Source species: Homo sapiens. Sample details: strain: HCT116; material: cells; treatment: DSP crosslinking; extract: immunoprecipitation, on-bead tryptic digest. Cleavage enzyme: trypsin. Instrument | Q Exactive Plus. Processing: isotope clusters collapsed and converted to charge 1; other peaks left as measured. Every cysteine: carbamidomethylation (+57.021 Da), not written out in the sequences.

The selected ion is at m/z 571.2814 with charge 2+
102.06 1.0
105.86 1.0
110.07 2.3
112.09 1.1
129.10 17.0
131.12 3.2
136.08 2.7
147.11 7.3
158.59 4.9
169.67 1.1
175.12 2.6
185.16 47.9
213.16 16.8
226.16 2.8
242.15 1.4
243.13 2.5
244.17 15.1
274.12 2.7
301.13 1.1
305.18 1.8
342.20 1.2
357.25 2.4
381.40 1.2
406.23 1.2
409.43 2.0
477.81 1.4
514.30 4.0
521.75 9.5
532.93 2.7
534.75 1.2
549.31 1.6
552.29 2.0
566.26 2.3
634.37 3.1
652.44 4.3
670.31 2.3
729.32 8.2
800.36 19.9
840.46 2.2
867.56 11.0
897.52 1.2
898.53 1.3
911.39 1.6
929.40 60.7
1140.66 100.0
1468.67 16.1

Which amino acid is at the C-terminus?
K, that is, lysine.

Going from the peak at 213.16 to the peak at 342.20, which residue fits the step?
Delta = 129.04; match: glutamate (E) (residue mass 129.04).

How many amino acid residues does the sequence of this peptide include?
Length: 10 residues.

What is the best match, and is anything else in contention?
VIEAYCTSAK
ID confidence: confident, 99%

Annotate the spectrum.
  102.06 immonium E
  129.10 y1-H2O
  136.08 immonium Y
  147.11 y1
  185.16 a2
  213.16 b2
  243.13 int IE
  305.18 y3
  342.20 b3
  406.23 y4
  521.75 y9++
  566.26 y5
  729.32 y6
  800.36 y7
  911.39 y8-H2O
  929.40 y8

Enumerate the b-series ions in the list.
b2 and b3.

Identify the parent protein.
Rho guanine nucleotide exchange factor 7 (ARHGEF7, Q14155), residues 716 to 725.